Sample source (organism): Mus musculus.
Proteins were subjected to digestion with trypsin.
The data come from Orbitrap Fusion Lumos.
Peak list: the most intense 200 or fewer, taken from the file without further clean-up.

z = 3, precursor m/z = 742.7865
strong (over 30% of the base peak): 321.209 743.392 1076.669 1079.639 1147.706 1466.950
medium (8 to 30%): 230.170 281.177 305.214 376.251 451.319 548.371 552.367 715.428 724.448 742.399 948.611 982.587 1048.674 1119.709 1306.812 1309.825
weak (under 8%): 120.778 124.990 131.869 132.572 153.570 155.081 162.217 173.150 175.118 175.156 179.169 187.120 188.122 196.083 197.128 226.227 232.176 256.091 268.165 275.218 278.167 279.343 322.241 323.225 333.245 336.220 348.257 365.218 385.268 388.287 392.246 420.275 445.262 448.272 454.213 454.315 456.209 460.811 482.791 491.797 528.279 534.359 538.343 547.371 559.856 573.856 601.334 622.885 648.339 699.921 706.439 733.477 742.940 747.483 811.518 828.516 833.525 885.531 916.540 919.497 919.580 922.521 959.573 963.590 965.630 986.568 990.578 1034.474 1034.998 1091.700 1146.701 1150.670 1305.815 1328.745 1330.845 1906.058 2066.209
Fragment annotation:
y7+: 1079.639
b4+: 1076.669
b5+: 1147.706
y1+: 451.319
y2+: 552.367
a4+: 1048.674
y6+: 982.587
intact tag: 305.214
y3+: 715.428
a5+: 1119.709
b3+: 948.611
y6++: 491.797
y5+: 885.531
PGL internal: 268.165
y8+: 1150.670
y4+: 828.516
PPGL internal: 365.218
PPGLY internal: 528.279
y2-H2O+: 534.359
b6++: 622.885
y6-H2O++: 482.791
b8++: 699.921
Candidate: (+304.21)-PK(+304.21)NQAPPGLYTK(+304.21) (very high, 99%)
Calculated monoisotopic mass: 2225.3354 Da | Precursor mass error: +1.0 ppm | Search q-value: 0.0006 | Protein match: Argininosuccinate synthase (Ass1, P16460)